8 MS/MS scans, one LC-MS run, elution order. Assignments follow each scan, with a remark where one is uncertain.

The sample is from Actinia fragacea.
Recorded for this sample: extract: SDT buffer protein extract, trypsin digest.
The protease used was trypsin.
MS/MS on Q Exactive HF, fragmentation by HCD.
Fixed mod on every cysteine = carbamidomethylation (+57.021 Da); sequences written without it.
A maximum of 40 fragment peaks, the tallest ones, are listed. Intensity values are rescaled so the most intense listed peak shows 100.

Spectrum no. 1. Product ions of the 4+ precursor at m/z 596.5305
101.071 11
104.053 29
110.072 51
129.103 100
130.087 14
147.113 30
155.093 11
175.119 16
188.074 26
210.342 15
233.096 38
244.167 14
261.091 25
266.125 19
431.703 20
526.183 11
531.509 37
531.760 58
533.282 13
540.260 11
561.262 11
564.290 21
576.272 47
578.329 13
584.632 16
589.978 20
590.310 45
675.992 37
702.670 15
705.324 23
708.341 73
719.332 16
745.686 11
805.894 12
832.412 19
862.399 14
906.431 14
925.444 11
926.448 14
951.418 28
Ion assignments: imm Q at 101.071, imm M at 104.053, imm H at 110.072, y1 at 175.119, a2 at 233.096, b2 at 261.091, y18++++ at 531.509, y18++++ isotope at 531.760, y17+++ at 675.992, y18+++ at 708.341, y6 at 719.332, y13++ at 805.894, y7 at 832.412
Assignment: MEPGDDKEQHQQKLEETNAR
Confidence: probable, 90%
Calculated monoisotopic mass: 2382.0870 Da | Observed mass: 2382.093 Da

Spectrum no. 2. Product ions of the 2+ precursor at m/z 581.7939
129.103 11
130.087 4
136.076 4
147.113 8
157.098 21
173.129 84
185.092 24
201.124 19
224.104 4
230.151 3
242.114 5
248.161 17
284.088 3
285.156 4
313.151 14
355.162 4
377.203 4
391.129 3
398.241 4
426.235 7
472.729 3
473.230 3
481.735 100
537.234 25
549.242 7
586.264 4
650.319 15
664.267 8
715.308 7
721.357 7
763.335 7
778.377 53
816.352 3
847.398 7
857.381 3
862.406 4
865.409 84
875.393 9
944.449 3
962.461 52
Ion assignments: none made
Assignment: unassigned
Observed mass: 1161.573 Da

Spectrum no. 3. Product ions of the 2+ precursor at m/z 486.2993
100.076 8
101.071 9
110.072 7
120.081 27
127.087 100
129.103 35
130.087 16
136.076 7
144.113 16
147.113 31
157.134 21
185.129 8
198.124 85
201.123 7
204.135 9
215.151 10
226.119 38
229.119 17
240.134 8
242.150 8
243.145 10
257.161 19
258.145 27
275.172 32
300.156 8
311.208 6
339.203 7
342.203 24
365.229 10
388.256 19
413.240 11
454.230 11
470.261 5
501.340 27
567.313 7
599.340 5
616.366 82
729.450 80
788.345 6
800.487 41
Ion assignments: imm Q at 101.071, y1-H2O at 129.103, y1-NH3 at 130.087, y1 at 147.113, a2 at 215.151, b2-NH3 at 226.119, b2 at 243.145, b3-NH3 at 339.203, y6++ at 365.229, b4-NH3 at 454.230, int IDQL at 470.261, y4 at 501.340, y5-NH3 at 599.340, y5 at 616.366, y6 at 729.450
Assignment: KNIDQLLK
Confidence: uncertain, 45%
Other contenders: NKIGDAILK, uncertain, 45%
Another sequence also explains some of the peaks.
Observed mass: 970.584 Da

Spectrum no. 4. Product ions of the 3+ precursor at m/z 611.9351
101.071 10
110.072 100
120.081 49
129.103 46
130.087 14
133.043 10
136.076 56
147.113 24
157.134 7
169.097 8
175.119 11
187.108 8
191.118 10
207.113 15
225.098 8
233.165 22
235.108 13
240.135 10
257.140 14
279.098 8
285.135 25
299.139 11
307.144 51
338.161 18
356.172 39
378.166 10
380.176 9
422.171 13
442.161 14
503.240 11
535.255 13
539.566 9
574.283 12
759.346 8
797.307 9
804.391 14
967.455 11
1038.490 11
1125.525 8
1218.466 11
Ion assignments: none made
Assignment: not identified
Observed mass: 1832.783 Da

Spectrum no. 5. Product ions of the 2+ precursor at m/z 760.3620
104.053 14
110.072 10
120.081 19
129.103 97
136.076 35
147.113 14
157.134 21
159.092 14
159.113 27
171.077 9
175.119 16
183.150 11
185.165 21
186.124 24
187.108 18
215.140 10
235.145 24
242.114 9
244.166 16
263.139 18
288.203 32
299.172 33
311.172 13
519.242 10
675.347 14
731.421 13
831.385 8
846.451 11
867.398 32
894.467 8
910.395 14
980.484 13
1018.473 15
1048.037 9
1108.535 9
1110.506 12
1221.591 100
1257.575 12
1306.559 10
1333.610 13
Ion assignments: none made
Assignment: no peptide assigned
Observed mass: 1518.709 Da

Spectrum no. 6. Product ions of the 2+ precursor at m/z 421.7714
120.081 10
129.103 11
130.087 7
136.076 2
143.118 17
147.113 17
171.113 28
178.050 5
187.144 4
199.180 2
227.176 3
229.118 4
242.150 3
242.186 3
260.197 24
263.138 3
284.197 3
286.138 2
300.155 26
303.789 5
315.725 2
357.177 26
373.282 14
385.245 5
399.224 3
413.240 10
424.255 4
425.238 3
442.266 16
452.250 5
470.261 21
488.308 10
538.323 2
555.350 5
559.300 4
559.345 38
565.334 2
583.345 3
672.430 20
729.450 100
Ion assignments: y1-H2O at 129.103, y1-NH3 at 130.087, a2 at 143.118, y1 at 147.113, b2 at 171.113, int II-CO at 199.180, int II at 227.176, int LD at 229.118, b3 at 242.150, y2-H2O at 242.186, y2 at 260.197, int ALD at 300.155, int GALD at 357.177, y3 at 373.282, int ALDI at 413.240, a5 at 442.266, b5-H2O at 452.250, b5 at 470.261, y4 at 488.308, a6 at 555.350, b6-H2O at 565.334, b6 at 583.345, y6 at 672.430, y7 at 729.450
Assignment: LGALDIIK
Confidence: secure, 98%
Calculated monoisotopic mass: 841.5273 Da | Observed mass: 841.528 Da

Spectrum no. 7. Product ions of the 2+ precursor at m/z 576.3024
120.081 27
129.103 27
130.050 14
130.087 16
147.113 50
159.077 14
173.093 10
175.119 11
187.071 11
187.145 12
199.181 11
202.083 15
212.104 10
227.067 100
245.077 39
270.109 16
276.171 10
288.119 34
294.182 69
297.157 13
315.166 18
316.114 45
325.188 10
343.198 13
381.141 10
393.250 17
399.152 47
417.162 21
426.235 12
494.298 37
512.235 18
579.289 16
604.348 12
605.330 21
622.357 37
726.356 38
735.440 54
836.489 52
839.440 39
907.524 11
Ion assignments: none made
Assignment: no peptide assigned
Observed mass: 1150.590 Da

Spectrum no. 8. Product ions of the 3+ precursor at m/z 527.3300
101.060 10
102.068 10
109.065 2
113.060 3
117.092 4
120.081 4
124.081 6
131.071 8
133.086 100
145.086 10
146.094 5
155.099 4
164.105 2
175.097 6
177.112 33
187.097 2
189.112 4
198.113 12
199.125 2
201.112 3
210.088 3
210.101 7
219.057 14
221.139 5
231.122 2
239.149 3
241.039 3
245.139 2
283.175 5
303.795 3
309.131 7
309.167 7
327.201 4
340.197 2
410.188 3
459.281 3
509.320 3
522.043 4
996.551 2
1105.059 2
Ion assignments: none made
Assignment: no reliable match
Observed mass: 1578.968 Da